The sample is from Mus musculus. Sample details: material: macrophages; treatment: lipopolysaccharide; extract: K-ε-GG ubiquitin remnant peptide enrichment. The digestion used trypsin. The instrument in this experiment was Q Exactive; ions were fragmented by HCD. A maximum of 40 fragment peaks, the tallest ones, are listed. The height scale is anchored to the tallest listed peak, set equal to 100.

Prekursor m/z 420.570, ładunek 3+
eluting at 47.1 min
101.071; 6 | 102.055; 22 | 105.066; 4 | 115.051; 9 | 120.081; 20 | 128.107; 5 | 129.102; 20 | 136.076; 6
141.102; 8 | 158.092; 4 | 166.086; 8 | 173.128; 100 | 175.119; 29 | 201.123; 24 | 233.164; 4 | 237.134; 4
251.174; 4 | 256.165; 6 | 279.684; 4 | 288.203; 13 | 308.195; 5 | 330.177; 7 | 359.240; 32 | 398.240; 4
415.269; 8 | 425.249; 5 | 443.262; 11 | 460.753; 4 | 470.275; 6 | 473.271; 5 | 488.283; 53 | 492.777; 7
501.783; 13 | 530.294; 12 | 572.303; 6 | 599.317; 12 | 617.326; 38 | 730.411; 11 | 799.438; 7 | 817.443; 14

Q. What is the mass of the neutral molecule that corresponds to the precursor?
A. Neutral mass: 1258.688 Da; formula: (m/z − 1.00728) × 3.

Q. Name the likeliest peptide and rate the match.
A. TVK(+114.04)SLEEALR, probability 0.99

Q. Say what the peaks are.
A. 102.055 = imm. E; 158.092 = y1-NH3+; 173.128 = a2+; 175.119 = y1+; 201.123 = b2+; 288.203 = y2+; 330.177 = internal K(+114.04)S; 359.240 = y3+; 415.269 = a3+; 425.249 = b3-H2O+; 443.262 = b3+; 470.275 = y4-H2O+; 488.283 = y4+; 530.294 = b4+; 572.303 = internal K(+114.04)SLE; 599.317 = y5-H2O+; 617.326 = y5+; 730.411 = y6+; 799.438 = y7-H2O+; 817.443 = y7+

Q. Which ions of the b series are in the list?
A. b2, b3 and b4.